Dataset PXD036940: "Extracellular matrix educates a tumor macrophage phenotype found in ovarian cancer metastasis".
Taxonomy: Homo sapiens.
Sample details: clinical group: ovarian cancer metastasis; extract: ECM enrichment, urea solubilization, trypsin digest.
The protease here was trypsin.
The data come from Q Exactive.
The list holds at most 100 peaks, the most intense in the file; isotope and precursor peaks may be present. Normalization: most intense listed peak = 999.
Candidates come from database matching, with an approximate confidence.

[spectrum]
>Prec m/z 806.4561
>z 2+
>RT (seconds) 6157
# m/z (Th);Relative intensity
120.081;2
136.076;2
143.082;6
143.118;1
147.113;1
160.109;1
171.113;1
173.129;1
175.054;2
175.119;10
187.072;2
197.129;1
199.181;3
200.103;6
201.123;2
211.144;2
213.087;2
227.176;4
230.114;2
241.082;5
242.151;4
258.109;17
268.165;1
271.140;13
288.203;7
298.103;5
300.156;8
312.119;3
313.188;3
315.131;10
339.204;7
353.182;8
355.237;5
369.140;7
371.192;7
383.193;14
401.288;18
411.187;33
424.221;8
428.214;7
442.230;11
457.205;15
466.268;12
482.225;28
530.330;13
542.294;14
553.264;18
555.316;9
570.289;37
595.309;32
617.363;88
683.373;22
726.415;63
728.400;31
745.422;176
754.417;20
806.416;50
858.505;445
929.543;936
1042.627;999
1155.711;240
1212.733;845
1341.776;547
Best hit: AAQEGLLALQSELLR
ID confidence: confident, 99%
Modifications: none | Calculated monoisotopic mass: 1610.8992 Da | Intensity explained: 95% | Bonds covered: 13 of 14 | Protein: Lipopolysaccharide-binding protein (LBP, P18428) | Taxon: Homo sapiens | Neutral mass: 1610.898 Da | Order taken from the database: none
Peaks accounted for:
175.119,y1
288.203,y2
401.288,y3
530.330,y4
617.363,y5
745.422,y6
858.505,y7
929.543,y8
1042.627,y9
1155.711,y10
1212.733,y11
1341.776,y12
143.082,b2
271.140,b3
457.205,b5
570.289,b6
683.373,b7
754.417,b8
728.400,y6-NH3
726.415,y13-H2O^2+
553.264,b6-NH3
542.294,a6
143.118,internal GL-CO
171.113,internal GL
187.072,internal EG
199.181,internal LL-CO
200.103,internal AQ
227.176,internal LL
230.114,internal QE-CO
242.151,internal LQ
258.109,internal QE
300.156,internal EGL
313.188,internal ALQ
315.131,internal QEG
355.237,internal GLLA
428.214,internal QEGL